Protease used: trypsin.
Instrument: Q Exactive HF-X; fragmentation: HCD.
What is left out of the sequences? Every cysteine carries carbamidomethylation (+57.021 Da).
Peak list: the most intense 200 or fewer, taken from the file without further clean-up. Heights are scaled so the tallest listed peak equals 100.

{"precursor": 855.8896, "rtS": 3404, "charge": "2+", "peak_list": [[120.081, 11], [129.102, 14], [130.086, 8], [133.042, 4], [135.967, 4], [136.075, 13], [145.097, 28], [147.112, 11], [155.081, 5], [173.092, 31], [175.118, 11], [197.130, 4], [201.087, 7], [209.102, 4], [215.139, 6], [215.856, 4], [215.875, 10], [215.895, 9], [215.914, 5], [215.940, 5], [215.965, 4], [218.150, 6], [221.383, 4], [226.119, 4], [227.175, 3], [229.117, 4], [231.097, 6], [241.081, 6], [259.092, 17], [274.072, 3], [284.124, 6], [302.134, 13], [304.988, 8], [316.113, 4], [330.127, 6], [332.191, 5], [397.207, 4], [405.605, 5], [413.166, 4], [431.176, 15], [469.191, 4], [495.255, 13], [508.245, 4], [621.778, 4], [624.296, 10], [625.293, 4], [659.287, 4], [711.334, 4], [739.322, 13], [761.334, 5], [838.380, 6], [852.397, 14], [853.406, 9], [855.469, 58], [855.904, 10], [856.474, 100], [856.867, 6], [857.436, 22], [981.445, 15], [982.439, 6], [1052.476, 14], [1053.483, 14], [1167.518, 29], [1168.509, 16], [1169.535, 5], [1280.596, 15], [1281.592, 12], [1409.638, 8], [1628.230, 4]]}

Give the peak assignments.
147.11 y1 +K
218.15 y2 +A
332.19 y3 +N
495.26 y4 +Y
624.30 y5 +E
739.32 y6 +D
852.40 y7 +L
981.45 y8 +E
1052.48 y9 +A
1167.52 y10 +D
1280.60 y11 +L
1409.64 y12 +E
173.09 b2 +TA
302.13 b3 +E
431.18 b4 +E
659.29 b6 +LD
129.10 y1-18
130.09 y1-17
761.33 y13-17^2+
155.08 b2-18
284.12 b3-18
413.17 b4-18
145.10 a2
201.09 AE internal
229.12 LD internal
231.10 EE-28 internal
241.08 EE-18 internal
259.09 EE internal
316.11 DAE internal
330.13 AEE internal
136.08 immonium Y
853.41 y7 isotope
1053.48 y9 isotope
1281.59 y11 isotope

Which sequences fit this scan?
* TAEELDAELDEYNAK - 0.99

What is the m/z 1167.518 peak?
m/z 1167.518 is identified as y10, representing the last 10 residues (DAELDEYNAK), charge 1+.